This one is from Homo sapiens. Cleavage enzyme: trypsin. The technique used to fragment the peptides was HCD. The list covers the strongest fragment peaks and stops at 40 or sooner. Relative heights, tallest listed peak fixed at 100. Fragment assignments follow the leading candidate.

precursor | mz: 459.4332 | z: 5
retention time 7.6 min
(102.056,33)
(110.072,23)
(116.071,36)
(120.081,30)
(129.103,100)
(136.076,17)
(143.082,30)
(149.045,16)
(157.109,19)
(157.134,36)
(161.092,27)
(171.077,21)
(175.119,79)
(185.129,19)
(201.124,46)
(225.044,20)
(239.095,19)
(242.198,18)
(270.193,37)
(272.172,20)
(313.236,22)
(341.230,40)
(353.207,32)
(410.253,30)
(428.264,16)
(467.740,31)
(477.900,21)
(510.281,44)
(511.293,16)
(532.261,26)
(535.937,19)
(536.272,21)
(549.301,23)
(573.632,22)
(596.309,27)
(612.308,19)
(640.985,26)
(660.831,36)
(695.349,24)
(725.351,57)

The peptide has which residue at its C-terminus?
R (arginine).

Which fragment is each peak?
102.056 imm E, 157.109 y1-H2O, 175.119 y1, 242.198 a2, 270.193 b2, 313.236 a3, 341.230 b3, 410.253 b4-H2O, 428.264 b4, 467.740 y8++, 532.261 y9++, 549.301 y5, 596.309 y10++, 660.831 y11++, 725.351 y12++

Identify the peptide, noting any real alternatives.
RLASTSDIEEKENRDSSSLR (confidence 99%)

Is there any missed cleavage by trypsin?
After R1, K11 and R14; 3 in total.

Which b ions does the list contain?
b2, b3 and b4.

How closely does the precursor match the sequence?
The m/z should be 459.4334 in theory, so the error is -0.4 ppm.